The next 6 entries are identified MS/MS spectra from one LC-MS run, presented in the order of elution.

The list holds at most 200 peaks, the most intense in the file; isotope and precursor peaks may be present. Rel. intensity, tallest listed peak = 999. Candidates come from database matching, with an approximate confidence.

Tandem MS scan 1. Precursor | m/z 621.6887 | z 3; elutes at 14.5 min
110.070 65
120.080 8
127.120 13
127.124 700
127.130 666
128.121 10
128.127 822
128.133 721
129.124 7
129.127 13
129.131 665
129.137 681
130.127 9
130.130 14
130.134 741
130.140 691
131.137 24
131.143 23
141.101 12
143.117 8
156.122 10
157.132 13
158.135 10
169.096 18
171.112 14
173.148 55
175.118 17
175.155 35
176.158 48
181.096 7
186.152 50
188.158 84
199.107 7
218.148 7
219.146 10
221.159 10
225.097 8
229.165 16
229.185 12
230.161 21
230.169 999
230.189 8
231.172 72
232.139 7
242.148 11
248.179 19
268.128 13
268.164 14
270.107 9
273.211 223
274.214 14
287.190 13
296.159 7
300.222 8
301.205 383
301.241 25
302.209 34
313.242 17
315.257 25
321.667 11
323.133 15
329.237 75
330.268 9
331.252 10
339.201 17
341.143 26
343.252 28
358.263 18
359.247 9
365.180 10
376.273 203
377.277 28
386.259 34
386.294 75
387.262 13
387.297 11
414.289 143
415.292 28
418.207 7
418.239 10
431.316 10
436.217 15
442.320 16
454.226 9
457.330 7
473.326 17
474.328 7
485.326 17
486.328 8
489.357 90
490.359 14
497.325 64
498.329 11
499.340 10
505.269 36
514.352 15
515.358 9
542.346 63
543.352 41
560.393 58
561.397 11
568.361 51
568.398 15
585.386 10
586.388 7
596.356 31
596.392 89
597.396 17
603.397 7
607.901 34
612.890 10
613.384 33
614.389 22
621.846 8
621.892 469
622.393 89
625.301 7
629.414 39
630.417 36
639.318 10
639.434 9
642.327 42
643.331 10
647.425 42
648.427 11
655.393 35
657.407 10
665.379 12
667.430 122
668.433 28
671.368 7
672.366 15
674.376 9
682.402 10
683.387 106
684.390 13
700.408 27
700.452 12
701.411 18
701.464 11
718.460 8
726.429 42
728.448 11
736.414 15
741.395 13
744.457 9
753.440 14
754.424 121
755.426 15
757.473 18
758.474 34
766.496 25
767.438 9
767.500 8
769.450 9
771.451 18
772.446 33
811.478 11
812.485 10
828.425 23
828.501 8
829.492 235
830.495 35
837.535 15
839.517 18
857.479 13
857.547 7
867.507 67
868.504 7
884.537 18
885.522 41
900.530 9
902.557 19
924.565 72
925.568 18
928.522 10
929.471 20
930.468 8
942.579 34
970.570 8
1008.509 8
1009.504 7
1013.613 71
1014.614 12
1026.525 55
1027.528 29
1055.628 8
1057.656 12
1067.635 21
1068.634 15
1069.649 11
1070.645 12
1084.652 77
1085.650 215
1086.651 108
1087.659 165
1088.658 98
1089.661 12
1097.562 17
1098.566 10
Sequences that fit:
* [+229.1629]-VPAVAVAPTSVHSSVGR | strong
Calculated monoisotopic mass: 1862.0577 Da; Backbone bonds with an ion: 14 of 16
Assignments: immonium H (110.070); reporter (127.120); reporter (127.124); reporter (127.130); reporter (128.127); reporter (128.133); reporter (129.127); reporter (129.131); reporter (129.137); reporter (130.127); reporter (130.130); reporter (130.134); reporter (130.140); reporter (131.137); reporter (131.143); y1 (175.118); whole tag (230.169); whole tag isotope (231.172); y2 (232.139); a1 (301.241); y6^2+ (321.667); b1 (329.237); y4 (418.239); b3 (497.325); b3 isotope (498.329); y5 (505.269); a4 (568.398); b4 (596.392); b4 isotope (597.396); y6-17 (625.301); a5 (639.434); y6 (642.327); y6 isotope (643.331); b5 (667.430); b5 isotope (668.433); y7 (741.395); b6 (766.496); b6 isotope (767.500); y8 (828.425); b7 (837.535); y9 (929.471); y9 isotope (930.468); y10-18 (1008.509); y10-18 isotope (1009.504); y10 (1026.525); y10 isotope (1027.528); y11 (1097.562); y11 isotope (1098.566)
Apparently also in the isolation window: [+229.1629]-GVVPGGGLK[+229.1629] (2+, m/z 621.40): y1 (376.273); b2 (386.259); b3 (485.326); y2 (489.357); y4 (603.397); b7 (753.440); y6 (757.473)

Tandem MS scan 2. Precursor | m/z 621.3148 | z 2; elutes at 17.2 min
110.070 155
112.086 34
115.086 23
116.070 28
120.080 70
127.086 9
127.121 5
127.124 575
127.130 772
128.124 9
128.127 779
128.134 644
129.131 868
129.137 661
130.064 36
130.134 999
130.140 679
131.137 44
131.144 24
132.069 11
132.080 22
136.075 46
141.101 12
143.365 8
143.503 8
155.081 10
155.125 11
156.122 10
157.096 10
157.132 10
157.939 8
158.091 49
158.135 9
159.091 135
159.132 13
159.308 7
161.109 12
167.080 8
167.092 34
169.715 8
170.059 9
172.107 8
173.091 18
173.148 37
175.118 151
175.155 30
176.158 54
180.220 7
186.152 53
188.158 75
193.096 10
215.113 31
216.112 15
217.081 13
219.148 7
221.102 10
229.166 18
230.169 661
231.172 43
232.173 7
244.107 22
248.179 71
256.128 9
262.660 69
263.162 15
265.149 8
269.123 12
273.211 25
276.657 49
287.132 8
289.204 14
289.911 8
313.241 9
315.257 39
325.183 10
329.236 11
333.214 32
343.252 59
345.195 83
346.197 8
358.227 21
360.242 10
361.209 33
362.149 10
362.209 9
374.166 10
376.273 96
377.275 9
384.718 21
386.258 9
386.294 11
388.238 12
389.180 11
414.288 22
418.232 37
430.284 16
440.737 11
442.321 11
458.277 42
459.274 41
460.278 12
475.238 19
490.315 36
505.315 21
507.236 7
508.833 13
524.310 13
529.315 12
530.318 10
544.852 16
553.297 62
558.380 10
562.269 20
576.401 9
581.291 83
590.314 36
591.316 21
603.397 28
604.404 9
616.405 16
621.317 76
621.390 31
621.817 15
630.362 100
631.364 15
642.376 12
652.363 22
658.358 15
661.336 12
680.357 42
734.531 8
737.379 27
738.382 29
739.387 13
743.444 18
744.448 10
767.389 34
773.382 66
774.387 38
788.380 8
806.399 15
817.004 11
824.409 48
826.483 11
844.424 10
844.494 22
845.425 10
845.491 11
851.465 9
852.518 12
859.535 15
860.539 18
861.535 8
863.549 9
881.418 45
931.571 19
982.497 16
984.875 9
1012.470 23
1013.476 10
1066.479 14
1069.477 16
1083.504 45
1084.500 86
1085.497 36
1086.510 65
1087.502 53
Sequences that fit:
* [+229.1629]-MGYVSGWGR | very strong
Calculated monoisotopic mass: 1240.6226 Da; Backbone bonds with an ion: 7 of 8
Assignments: immonium R-17 (112.086); reporter (127.121); reporter (127.124); reporter (127.130); reporter (128.124); reporter (128.127); reporter (128.134); reporter (129.131); reporter (129.137); reporter (130.134); reporter (130.140); reporter (131.137); reporter (131.144); immonium Y (136.075); y1-17 (158.091); immonium W (159.091); y1 (175.118); y2-17 (215.113); whole tag (230.169); whole tag isotope (231.172); whole tag 2nd isotope (232.173); a1 (333.214); b1 (361.209); b1 isotope (362.209); b2 (418.232); y4 (475.238); a3 (553.297); y5 (562.269); b3 (581.291); p^2+ (621.317); p^2+ isotope (621.817); a4 (652.363); y6 (661.336); b4 (680.357); b5 (767.389); b6-18 (806.399); b6 (824.409); y8 (881.418)

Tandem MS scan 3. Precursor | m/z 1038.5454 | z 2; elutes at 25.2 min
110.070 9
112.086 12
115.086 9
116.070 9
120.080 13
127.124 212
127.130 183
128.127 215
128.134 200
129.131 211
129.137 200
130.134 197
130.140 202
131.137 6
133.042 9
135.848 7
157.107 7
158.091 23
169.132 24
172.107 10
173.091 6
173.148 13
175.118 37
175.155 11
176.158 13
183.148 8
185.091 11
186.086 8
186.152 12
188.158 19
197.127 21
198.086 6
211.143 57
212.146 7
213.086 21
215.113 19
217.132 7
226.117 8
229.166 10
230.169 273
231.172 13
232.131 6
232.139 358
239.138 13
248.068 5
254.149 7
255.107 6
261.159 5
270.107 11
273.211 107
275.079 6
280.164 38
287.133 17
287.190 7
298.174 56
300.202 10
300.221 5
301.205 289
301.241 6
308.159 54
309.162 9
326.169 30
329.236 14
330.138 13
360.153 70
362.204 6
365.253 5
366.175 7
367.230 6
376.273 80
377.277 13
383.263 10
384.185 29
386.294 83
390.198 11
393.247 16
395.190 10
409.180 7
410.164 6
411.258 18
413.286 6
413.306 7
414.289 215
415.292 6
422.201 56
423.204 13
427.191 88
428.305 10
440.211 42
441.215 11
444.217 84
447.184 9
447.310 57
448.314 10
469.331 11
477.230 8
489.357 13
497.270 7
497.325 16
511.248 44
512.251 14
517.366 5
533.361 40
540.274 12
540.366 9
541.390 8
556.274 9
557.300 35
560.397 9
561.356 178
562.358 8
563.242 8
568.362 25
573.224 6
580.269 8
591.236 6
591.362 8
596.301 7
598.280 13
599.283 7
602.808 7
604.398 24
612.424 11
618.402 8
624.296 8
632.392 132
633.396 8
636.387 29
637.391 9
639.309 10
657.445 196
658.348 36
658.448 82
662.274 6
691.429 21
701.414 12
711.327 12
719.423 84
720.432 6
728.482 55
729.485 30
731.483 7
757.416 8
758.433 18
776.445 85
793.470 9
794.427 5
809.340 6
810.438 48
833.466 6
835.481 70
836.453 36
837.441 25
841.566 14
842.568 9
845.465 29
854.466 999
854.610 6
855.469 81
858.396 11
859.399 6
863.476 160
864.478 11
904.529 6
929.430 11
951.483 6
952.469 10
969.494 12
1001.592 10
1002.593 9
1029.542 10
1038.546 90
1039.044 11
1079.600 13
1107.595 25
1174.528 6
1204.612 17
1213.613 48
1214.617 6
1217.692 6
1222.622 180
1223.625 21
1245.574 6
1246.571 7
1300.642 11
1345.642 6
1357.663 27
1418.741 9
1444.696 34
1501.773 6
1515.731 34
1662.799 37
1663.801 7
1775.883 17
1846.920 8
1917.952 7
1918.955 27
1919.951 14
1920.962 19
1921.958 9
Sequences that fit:
* [+229.1629]-AIFASGSPFDPVTLPDGR | very strong
Calculated monoisotopic mass: 2075.0890 Da; Backbone bonds with an ion: 15 of 17
Assignments: immonium R-17 (112.086); immonium F (120.080); reporter (127.124); reporter (127.130); reporter (128.127); reporter (128.134); reporter (129.131); reporter (129.137); reporter (130.134); reporter (130.140); reporter (131.137); y1-18 (157.107); y1-17 (158.091); int(PV-28) (169.132); y1 (175.118); int(LP-28) (183.148); int(SP) (185.091); int(PV) (197.127); int(LP) (211.143); int(LP) isotope (212.146); int(DP) (213.086); y2-17 (215.113); whole tag (230.169); whole tag isotope (231.172); y2 (232.139); int(IF) (261.159); int(PDG) (270.107); a1 (273.211); int(PVT-18) (280.164); int(PVT) (298.174); b1 (301.205); int(LPD) (326.169); y3-17 (330.138); int(PFD) (360.153); a2 (386.294); int(PVTL) (411.258); b2 (414.289); b2 isotope (415.292); y4-17 (427.191); y4 (444.217); int(SPFD) (447.184); a3 (533.361); y5-17 (540.274); int(PFDPV) (556.274); y5 (557.300); b3 (561.356); b3 isotope (562.358); a4 (604.398); b4 (632.392); b4 isotope (633.396); y6 (658.348); a5 (691.429); b5-18 (701.414); b5 (719.423); b5 isotope (720.432); y7 (757.416); b6-18 (758.433); b6 (776.445); a7 (835.481); y8-18 (836.453); y8-17 (837.441); b7-18 (845.465); y8 (854.466); y8 isotope (855.469); b7 (863.476); b7 isotope (864.478); y9-18 (951.483); y9-17 (952.469); y9 (969.494); p-18^2+ (1029.542); p^2+ (1038.546); p^2+ isotope (1039.044); a9 (1079.600); b9 (1107.595); b10-18 (1204.612); y11 (1213.613); y11 isotope (1214.617); b10 (1222.622); b10 isotope (1223.625); y12 (1300.642); y13 (1357.663); b12 (1418.741); y14 (1444.696); b13-18 (1501.773); y15 (1515.731); y16 (1662.799); y16 isotope (1663.801); y17 (1775.883)

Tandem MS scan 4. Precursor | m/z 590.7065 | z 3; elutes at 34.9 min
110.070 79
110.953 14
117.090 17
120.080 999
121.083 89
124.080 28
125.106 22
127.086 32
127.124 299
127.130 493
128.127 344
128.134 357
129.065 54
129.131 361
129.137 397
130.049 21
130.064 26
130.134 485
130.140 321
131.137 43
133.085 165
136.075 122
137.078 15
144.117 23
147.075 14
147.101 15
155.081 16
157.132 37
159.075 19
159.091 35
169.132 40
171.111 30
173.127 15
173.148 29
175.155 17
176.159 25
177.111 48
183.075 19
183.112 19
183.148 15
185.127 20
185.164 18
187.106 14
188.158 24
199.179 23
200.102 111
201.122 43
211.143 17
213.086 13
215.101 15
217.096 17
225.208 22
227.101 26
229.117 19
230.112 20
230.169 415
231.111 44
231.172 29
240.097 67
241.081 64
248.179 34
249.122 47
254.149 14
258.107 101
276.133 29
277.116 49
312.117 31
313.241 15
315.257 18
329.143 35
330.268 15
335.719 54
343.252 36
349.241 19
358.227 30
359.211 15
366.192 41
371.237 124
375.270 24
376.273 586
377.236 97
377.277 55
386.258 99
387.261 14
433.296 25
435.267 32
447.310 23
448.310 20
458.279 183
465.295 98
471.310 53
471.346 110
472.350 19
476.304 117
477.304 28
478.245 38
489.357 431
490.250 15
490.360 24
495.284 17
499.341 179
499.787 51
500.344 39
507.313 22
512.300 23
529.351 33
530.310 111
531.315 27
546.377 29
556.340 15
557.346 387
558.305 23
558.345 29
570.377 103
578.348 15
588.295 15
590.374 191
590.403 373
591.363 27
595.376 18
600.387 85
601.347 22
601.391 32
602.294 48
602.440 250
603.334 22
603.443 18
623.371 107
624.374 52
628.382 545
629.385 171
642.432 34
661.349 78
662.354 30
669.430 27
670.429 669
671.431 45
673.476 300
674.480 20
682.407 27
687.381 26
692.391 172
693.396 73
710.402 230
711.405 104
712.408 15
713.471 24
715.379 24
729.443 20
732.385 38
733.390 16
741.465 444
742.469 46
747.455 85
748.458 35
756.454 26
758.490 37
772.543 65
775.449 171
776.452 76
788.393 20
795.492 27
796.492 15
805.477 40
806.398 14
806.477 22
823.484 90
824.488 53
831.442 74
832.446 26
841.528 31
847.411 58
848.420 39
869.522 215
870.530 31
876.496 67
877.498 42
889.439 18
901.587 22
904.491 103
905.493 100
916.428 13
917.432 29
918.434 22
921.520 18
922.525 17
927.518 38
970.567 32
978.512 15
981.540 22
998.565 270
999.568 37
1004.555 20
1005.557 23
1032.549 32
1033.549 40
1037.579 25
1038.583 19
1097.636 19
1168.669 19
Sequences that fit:
* [+229.1629]-LDVLAQEVALLK[+229.1629] | very strong
Calculated monoisotopic mass: 1769.1068 Da; Backbone bonds with an ion: 11 of 11
Assignments: reporter (127.124); reporter (127.130); reporter (128.127); reporter (128.134); reporter (129.131); reporter (129.137); reporter (130.134); reporter (130.140); reporter (131.137); whole tag (230.169); whole tag isotope (231.172); a1 (315.257); int(AQE) (329.143); b1 (343.252); y1 (376.273); y1 isotope (377.277); b2 (458.279); y2-18 (471.346); y2-18 isotope (472.350); y2 (489.357); y2 isotope (490.360); a3 (529.351); b3 (557.346); b3 isotope (558.345); y3 (602.440); y3 isotope (603.443); a4 (642.432); b4 (670.429); b4 isotope (671.431); y4 (673.476); y4 isotope (674.480); a5 (713.471); b5 (741.465); b5 isotope (742.469); y5 (772.543); a6 (841.528); b6 (869.522); b6 isotope (870.530); y6 (901.587); a7 (970.567); b7-17 (981.540); b7 (998.565); b7 isotope (999.568); b8 (1097.636); b9 (1168.669)

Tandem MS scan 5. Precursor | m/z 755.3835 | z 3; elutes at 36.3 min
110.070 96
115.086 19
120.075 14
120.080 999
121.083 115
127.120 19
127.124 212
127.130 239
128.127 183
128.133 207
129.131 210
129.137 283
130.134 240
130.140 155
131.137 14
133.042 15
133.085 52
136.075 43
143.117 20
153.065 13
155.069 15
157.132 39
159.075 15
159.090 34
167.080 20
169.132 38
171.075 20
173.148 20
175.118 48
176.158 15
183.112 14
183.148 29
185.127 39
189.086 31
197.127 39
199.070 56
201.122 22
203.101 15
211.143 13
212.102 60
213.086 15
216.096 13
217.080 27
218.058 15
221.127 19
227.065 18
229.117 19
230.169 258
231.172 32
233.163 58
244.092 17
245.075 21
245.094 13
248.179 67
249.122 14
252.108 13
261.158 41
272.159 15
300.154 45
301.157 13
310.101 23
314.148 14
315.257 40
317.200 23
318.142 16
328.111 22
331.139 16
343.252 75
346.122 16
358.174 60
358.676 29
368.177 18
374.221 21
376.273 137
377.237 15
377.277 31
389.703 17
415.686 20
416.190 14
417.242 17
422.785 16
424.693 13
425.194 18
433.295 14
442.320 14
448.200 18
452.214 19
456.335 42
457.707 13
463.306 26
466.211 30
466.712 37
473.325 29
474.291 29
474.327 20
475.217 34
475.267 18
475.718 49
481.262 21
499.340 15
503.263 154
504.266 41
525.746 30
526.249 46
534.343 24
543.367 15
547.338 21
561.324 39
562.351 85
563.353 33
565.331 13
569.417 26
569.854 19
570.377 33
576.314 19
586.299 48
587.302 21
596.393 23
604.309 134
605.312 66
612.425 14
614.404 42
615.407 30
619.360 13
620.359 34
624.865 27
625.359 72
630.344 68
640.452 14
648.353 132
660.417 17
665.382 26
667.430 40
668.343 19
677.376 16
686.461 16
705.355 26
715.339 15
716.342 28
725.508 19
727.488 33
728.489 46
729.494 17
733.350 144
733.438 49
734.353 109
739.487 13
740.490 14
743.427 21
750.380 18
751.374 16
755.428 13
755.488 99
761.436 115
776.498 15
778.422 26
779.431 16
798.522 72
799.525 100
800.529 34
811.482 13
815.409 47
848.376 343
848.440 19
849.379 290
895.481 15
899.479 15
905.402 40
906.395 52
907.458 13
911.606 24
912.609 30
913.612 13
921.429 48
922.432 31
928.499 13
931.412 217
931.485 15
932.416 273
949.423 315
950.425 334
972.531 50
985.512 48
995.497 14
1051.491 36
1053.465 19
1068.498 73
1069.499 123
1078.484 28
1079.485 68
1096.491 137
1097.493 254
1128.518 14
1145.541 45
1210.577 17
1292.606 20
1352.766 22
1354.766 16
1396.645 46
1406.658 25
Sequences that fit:
* [+229.1629]-LMSSLPNFC[+57.0215]GIFNHLER | very strong
Calculated monoisotopic mass: 2263.1445 Da; Backbone bonds with an ion: 14 of 16
Assignments: immonium H (110.070); immonium F (120.080); immonium F isotope (121.083); reporter (127.120); reporter (127.124); reporter (127.130); reporter (128.127); reporter (128.133); reporter (129.131); reporter (129.137); reporter (130.134); reporter (130.140); reporter (131.137); immonium C(cam) (133.042); y1 (175.118); whole tag (230.169); whole tag isotope (231.172); a1 (315.257); int(C[+57.0215]GI) (331.139); b1 (343.252); y3 (417.242); b2 (474.291); b3 (561.324); a4 (620.359); b4-18 (630.344); b4 (648.353); y5 (668.343); a5 (733.438); b5-18 (743.427); b5 (761.436); y6 (815.409); y7 (928.499); b7 (972.531); y8 (985.512); y9-17 (1128.518); y9 (1145.541); y10 (1292.606); y11 (1406.658)
Apparently also in the isolation window: [+229.1629]-ILGTLALIDQSETDWK[+229.1629] (3+, m/z 754.43): y1 (376.273); b2 (456.335); y2 (562.351); b4 (614.404); y3 (677.376); b5 (727.488); y4 (778.422); b6 (798.522); b7 (911.606)

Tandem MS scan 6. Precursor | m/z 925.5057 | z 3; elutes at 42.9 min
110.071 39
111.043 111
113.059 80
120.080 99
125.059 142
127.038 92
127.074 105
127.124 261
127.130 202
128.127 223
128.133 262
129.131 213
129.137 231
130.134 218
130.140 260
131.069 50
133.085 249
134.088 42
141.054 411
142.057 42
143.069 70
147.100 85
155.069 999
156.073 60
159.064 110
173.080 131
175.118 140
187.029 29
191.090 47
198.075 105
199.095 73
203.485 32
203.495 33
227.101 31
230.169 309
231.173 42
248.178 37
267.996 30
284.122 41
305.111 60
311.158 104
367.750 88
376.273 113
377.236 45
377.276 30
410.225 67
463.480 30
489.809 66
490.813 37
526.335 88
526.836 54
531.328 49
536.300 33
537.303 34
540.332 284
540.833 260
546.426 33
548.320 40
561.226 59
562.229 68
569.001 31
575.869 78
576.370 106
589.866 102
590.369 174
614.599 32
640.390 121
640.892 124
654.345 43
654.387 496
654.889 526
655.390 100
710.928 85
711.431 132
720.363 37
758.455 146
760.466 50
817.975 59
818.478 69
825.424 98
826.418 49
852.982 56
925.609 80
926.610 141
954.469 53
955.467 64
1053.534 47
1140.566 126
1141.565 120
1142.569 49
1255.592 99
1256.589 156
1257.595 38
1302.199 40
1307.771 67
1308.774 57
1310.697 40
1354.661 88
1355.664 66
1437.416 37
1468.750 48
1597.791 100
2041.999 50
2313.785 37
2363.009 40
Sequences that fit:
* [+229.1629]-FK[+229.1629]PFTVEIVDSVEAYATMLR | very strong
Calculated monoisotopic mass: 2773.5130 Da; Backbone bonds with an ion: 13 of 19
Assignments: immonium F (120.080); reporter (127.124); reporter (127.130); reporter (128.127); reporter (128.133); reporter (129.131); reporter (129.137); reporter (130.134); reporter (130.140); y1 (175.118); whole tag (230.169); whole tag isotope (231.173); b2^2+ (367.750); b1 (377.236); b4^2+ (489.809); b5-18^2+ (531.328); b5^2+ (540.332); b5^2+ isotope (540.833); b6^2+ (589.866); b7^2+ (654.387); b7^2+ isotope (654.889); b7^2+ 2nd isotope (655.390); b8^2+ (710.928); b8^2+ isotope (711.431); b9^2+ (760.466); b10^2+ (817.975); b10^2+ isotope (818.478); y7 (825.424); b11-17^2+ (852.982); y8 (954.469); y8 isotope (955.467); y9 (1053.534); y10 (1140.566); y10 isotope (1141.565); y10 2nd isotope (1142.569); y11 (1255.592); b7 (1307.771); b7 isotope (1308.774); y12 (1354.661); y12 isotope (1355.664)

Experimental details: Enzyme: trypsin. Acquired with HCD fragmentation.